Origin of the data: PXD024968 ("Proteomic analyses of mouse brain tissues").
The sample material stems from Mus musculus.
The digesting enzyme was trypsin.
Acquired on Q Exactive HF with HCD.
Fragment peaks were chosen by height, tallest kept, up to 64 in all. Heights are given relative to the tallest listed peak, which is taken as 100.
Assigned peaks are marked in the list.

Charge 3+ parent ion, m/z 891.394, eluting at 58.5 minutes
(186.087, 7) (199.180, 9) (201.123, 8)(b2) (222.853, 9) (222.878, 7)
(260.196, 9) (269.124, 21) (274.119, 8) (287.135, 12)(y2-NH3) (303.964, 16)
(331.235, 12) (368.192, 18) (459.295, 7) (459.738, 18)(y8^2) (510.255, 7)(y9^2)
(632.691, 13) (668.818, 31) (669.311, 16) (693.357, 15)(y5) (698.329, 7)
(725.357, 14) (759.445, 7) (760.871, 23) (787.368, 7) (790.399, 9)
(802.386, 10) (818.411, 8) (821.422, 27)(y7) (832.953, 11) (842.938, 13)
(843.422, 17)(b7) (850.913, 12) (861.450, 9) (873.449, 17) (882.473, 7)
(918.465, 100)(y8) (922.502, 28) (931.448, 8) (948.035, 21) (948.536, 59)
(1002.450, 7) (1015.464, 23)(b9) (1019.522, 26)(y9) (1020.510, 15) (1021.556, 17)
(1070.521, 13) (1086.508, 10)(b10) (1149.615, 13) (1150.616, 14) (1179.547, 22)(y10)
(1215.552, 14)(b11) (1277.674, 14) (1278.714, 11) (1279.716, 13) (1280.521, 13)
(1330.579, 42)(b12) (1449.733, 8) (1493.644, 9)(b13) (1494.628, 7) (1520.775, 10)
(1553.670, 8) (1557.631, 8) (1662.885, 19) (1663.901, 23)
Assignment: LSVREEEGDAEDYC[+57.0215]TPGAFELER
Confidence: 99%
Share of listed intensity explained: 34%
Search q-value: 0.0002
From protein: Dual specificity phosphatase 29 (Dusp29, Q8BK84)
Location: 20-42
Species: Mus musculus
Order not fixed by the main ion series: L1-S2, V3-E7, G8-D9, G17-A18, F19-R23